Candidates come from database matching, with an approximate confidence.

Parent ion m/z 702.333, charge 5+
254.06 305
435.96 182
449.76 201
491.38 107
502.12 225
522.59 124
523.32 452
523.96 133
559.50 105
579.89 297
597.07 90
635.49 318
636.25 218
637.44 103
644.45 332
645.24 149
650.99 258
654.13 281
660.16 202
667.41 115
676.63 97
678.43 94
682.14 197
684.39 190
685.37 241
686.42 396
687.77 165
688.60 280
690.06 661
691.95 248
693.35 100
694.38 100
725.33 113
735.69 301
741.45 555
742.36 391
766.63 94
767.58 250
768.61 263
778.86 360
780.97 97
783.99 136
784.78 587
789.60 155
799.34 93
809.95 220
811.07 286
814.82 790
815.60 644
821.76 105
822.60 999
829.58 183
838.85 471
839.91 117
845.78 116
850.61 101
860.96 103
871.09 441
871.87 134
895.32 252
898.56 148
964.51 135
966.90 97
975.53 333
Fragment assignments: no ion series assigned
First choice: unidentified
Observed mass: 3506.629 Da

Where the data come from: Organism: Mus musculus. Sample details: strain: 4T1; material: extracellular vesicles; treatment: vehicle (cremophor); time: 72 h; medium: EV-depleted medium with 5% FBS. The mass spectrometer used for acquisition was LTQ Orbitrap Elite. Fragments were measured at unit resolution, so match them within 0.5 m/z.